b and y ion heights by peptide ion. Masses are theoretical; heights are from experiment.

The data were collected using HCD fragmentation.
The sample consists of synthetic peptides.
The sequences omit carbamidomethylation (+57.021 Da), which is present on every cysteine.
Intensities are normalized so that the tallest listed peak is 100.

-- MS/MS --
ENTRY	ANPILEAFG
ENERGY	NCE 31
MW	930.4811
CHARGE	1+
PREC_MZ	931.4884
# m/e,rel_int,Annotation
283.140,100.0,b3
396.224,89.0,b4
638.351,56.0,b6
509.308,47.0,b5
186.087,44.0,b2
709.388,39.0,b7
746.408,20.0,y7
223.108,9.0,y2

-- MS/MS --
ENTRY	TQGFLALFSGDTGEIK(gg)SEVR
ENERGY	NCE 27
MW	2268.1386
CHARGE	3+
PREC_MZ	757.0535
# m/e,rel_int,Annotation
230.114,100.0,b2
1020.523,91.0,y18²⁺
861.936,68.0,y15²⁺
769.876,62.0,y13²⁺
918.479,50.0,y16²⁺
826.418,49.0,y14²⁺
732.400,42.0,y5
696.342,39.0,y12²⁺
490.262,37.0,y4
1031.548,32.0,y8
1391.676,30.0,y12
287.135,29.0,b3
845.484,26.0,y6
434.203,18.0,b4
1304.644,17.0,y11
1538.745,17.0,y13
992.013,16.0,y17²⁺
1132.596,16.0,y9
274.187,15.0,y2
175.119,14.0,y1
547.287,13.0,b5
652.826,12.0,y11²⁺
731.409,12.0,b7
618.325,11.0,b6
566.801,10.0,y9²⁺
516.278,8.0,y8²⁺
1247.623,8.0,y10
423.246,7.0,y6²⁺
202.119,6.0,y3²⁺
878.477,6.0,b8
403.230,5.0,y3
1651.829,5.0,y14
366.704,4.0,y5²⁺
890.449,4.0,b16²⁺
624.315,3.0,y10²⁺

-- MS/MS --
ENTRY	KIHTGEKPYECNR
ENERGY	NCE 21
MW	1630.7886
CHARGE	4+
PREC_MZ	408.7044
# m/e,rel_int,Annotation
576.759,100.0,y9²⁺
418.524,72.0,y10³⁺
501.905,64.0,y12³⁺
449.193,52.0,y3
627.283,45.0,y10²⁺
578.235,32.0,y4
379.245,26.0,b3
838.351,20.0,y6
419.679,17.0,y6²⁺
548.248,16.0,y8²⁺
464.210,15.0,y11³⁺
289.162,12.0,y2
190.126,11.0,b3²⁺
395.208,10.0,b10³⁺
483.727,10.0,y7²⁺
240.650,6.0,b4²⁺
175.119,5.0,y1
225.100,5.0,y3²⁺
741.298,5.0,y5
352.194,4.0,b9³⁺
527.788,4.0,b9²⁺
448.552,2.0,b11³⁺
592.309,2.0,b10²⁺
666.357,2.0,b6